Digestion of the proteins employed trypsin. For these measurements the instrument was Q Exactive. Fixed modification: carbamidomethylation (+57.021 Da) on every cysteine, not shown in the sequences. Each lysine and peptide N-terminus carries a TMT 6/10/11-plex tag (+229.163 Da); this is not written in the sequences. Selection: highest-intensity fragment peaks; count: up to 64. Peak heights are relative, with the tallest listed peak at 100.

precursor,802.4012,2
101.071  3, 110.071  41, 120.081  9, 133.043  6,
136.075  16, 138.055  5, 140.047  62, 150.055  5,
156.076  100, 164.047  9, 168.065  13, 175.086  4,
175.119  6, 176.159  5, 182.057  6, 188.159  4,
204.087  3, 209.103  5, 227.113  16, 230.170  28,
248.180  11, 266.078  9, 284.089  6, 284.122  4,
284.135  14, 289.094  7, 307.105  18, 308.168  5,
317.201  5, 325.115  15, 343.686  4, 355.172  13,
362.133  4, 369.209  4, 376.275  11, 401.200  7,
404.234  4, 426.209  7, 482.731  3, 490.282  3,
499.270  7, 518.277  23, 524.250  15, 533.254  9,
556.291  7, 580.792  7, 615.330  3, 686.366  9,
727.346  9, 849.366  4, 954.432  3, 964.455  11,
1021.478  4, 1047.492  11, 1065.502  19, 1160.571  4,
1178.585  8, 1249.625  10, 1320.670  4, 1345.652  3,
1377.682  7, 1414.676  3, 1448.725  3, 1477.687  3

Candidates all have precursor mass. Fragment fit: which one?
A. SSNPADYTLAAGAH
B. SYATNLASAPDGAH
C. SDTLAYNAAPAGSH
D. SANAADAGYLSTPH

The answer is A.

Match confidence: 0.99
Peak annotations: imm(H) at 110.07, imm(Y) at 136.08, y1 at 156.08, y2-H2O at 209.10, y2 at 227.11, intact tag at 230.17, PAD internal at 284.12, y3 at 284.14, b1 at 317.20, y4 at 355.17, b2 at 404.23, y5 at 426.21, a3 at 490.28, b3 at 518.28, b4 at 615.33, b5 at 686.37, b7 at 964.46, b8-H2O at 1047.49, b8 at 1065.50, b9-H2O at 1160.57, b9 at 1178.59, b10 at 1249.63, b11 at 1320.67, b12 at 1377.68, b13 at 1448.73